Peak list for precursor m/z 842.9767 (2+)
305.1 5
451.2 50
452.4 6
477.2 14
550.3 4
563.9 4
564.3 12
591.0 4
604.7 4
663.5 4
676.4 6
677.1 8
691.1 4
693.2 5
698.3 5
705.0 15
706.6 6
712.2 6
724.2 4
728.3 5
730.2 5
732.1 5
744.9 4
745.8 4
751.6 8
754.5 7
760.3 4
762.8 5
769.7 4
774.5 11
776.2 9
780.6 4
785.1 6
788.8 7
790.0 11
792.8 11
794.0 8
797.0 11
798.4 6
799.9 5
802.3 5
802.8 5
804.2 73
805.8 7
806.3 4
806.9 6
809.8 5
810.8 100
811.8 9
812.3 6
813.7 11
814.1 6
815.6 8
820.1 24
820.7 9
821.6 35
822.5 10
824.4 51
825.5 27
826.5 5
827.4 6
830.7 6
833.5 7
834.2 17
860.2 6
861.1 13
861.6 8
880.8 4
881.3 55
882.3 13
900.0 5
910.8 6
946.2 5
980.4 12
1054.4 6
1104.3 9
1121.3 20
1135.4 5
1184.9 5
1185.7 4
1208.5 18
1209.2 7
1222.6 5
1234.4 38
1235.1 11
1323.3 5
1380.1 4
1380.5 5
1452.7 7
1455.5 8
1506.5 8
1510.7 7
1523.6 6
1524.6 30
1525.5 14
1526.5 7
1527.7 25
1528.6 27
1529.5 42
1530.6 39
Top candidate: (tmtpro)-GDNNVGPYLK(tmtpro) 99%
Molecular formula: C63[13C]14H123N15[15N]4O22
Precursor mass error: -3.1 ppm
Bonds covered: 7 of 9
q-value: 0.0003
From protein: Gp2 (2, B6V2Z0)
Location: 123-132
Species: Bacillus phage
Observed mass: 1683.939 Da
What each peak is:
804.2  b5
881.3  y5
824.4  y4
451.2  y1
1234.4  b9
825.5  y4 13C
1121.3  b8
1208.5  y8
705.0  b4
477.2  b2
861.1  b6
882.3  y5 13C
564.3  y2
980.4  y6
776.2  a5
1104.3  b8-NH3
677.1  a4
591.0  b3
806.3  y4-H2O

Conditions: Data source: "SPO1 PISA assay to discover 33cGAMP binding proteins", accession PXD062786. Biological source: Bacillus phage SPO1. Recorded for this sample: material: phage-infected cell lysate; extract: soluble protein after heat treatment (PISA); multiplexed conditions: buffer control, 3′3′-cGAMP 200 µM, 3′3′-cGG 200 µM; heat gradient 48–58 °C. Protein cleavage by trypsin. Instrument = Orbitrap Eclipse; fragmentation = CID. Fragments were measured at unit resolution, so match them within 0.5 m/z.